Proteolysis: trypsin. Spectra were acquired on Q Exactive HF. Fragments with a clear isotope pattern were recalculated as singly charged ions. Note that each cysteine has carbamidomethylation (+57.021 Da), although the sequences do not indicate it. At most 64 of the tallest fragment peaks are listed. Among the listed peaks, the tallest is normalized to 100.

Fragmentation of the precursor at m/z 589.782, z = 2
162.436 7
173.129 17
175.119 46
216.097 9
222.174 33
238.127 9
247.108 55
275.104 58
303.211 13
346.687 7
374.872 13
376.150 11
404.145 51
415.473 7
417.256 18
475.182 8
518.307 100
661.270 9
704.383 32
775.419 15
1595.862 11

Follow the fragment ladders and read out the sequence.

The precursor at m/z 589.782 with charge 2+ has a neutral mass of 1177.549 Da.

With water plus a proton (19.018) as the starting point, the y ladder from the C-terminus reads:
y1 175.119: +156.101 = R
y2 303.211: +128.092 = K
y3 417.256: +114.045 = N
y4 518.307: +101.051 = T
y5 704.383: +186.076 = W
y6 775.419: +71.036 = A
Going from the last y ion to the whole peptide (MH+): 403.14 = residues left unassigned

Reading from the N-terminal end, the b series starts at a proton (1.007):
b(n) 275.104: +274.097 = residues left unassigned
b(n) 404.145: +129.041 = E
b(n) 475.182: +71.037 = A
b(n) 661.270: +186.088 = W

These steps get as far as {274.097}EAWTNKR, leaving the gaps open.

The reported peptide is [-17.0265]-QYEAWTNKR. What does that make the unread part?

Gap 274.097 -> [-17.0265]-QY (274.095)
Whole peptide: calculated 1177.552 Da, measured 1177.549.

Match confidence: firm
Fragment matches:
mz,ion
175.119,y1
216.097,TN internal
247.108,a2
275.104,b2
303.211,y2
376.150,a3
404.145,b3
417.256,y3
475.182,b4
518.307,y4
661.270,b5
704.383,y5
775.419,y6